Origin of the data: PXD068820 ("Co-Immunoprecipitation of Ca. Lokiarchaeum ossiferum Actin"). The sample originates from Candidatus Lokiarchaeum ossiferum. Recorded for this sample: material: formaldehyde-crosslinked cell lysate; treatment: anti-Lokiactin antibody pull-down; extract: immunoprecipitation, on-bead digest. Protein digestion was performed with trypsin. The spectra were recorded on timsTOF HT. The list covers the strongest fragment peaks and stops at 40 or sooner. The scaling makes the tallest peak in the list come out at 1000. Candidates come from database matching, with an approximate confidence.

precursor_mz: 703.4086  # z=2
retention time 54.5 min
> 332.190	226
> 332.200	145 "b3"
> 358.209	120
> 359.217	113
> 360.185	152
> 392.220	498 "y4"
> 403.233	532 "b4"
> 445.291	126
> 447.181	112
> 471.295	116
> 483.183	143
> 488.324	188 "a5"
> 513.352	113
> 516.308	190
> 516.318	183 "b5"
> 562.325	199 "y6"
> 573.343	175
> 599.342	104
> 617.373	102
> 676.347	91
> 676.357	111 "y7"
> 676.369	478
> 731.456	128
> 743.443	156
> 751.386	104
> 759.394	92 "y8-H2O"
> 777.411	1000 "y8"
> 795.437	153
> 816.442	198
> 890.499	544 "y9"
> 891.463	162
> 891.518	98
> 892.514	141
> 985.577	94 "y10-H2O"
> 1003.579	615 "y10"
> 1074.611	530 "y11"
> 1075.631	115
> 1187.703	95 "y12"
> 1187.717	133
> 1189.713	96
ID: AFIALITNGISSAK (firm, 99%)
Modified residues: none; Molecular formula: C64H108N16O19; Share of listed intensity explained: 56%; Protein match: HTH-type sugar sensing transcriptional regulator TrmBL1 (NEF87_003644, A0ABY6HXS9); Species: Candidatus Lokiarchaeum; Observed mass: 1404.803 Da